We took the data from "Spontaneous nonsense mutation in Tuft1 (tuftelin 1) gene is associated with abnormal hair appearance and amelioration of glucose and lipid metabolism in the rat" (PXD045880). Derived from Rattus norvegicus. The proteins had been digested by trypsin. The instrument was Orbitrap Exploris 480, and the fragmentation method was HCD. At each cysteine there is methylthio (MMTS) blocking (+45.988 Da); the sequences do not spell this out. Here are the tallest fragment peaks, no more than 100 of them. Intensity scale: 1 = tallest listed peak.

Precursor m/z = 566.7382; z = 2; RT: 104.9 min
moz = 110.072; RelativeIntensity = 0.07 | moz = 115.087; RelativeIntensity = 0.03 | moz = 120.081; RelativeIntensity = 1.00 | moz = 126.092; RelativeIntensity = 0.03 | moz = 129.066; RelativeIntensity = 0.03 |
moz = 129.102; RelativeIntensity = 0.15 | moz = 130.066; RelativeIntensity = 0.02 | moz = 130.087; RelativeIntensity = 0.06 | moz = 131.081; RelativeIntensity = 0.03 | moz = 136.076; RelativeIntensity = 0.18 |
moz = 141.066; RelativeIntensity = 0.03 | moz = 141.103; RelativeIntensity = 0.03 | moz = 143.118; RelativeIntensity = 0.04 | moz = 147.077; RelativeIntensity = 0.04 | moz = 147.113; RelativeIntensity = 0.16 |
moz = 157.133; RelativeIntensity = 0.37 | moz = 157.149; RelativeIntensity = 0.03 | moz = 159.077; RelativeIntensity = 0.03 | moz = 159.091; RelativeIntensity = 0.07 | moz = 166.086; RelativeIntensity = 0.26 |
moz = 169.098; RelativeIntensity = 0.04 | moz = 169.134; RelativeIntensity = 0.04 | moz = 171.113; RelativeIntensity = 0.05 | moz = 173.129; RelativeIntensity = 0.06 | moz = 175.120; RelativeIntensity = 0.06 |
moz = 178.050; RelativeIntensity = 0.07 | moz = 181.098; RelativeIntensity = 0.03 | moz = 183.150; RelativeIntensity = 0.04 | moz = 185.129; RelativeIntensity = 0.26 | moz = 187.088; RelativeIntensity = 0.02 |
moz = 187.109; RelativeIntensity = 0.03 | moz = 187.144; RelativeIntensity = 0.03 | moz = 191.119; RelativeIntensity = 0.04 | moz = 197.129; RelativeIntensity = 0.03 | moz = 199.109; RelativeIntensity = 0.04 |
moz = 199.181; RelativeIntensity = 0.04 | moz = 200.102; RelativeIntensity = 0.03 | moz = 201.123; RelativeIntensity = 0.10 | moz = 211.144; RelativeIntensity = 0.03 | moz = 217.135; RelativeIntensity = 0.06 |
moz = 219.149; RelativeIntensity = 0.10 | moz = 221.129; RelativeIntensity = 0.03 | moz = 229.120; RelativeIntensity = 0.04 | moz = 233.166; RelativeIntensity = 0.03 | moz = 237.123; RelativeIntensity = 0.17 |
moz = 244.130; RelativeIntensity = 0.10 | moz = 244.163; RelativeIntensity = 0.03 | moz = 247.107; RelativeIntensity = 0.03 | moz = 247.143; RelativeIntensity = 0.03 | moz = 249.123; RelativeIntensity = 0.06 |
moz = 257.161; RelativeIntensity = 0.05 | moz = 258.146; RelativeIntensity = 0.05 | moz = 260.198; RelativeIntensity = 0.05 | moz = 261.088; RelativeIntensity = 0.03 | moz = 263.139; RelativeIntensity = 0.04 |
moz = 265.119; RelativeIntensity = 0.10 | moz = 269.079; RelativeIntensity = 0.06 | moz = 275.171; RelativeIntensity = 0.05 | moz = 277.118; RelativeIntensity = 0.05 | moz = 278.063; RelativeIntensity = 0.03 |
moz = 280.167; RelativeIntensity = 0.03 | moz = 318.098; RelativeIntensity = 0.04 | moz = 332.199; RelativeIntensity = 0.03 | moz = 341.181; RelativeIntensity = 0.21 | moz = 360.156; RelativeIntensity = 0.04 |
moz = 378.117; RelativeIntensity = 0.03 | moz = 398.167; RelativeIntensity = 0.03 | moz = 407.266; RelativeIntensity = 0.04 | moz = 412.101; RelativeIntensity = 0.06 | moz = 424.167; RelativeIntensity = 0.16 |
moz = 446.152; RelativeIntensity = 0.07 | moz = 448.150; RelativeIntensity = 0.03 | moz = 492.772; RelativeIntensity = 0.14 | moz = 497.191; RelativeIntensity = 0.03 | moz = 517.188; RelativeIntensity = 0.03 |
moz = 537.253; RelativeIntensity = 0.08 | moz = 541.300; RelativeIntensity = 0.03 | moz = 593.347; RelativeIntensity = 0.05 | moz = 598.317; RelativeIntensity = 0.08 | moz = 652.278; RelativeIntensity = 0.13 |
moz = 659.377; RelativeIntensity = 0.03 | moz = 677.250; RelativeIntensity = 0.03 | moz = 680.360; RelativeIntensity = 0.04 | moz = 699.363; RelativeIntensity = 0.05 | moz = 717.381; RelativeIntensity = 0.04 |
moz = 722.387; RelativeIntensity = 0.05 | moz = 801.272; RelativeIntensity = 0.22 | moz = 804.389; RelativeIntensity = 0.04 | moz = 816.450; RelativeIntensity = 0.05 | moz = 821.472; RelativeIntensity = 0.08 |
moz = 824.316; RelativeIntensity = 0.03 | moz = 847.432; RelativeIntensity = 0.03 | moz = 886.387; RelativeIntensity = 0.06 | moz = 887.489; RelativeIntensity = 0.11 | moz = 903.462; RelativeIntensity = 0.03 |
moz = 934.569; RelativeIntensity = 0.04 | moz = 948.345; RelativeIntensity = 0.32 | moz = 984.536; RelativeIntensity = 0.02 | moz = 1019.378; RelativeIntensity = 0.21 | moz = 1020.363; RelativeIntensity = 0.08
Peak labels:
ion	m/z
imm. F	120.081
y1-H2O	129.102
y1-NH3	130.087
y1	147.113
a2	157.133
b2	185.129
y2-H2O	257.161
y2-NH3	258.146
y2	275.171
b3	332.199
CDI internal	378.117
FCD internal	412.101
y3	424.167
y4	537.253
y5	652.278
y6	801.272
y7	948.345
y8	1019.378
Best match: LAFCDICQK
P(correct): 99%
Modified residues: only the fixed ones | Molecular formula: C47H77N11O13S4 | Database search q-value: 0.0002 | From protein: RAF proto-oncogene serine/threonine-protein kinase (Raf1, P11345) | Position in protein: 149-157 | Protein's organism: Rattus norvegicus | Observed mass: 1131.462 Da | Order not fixed by the main ion series: none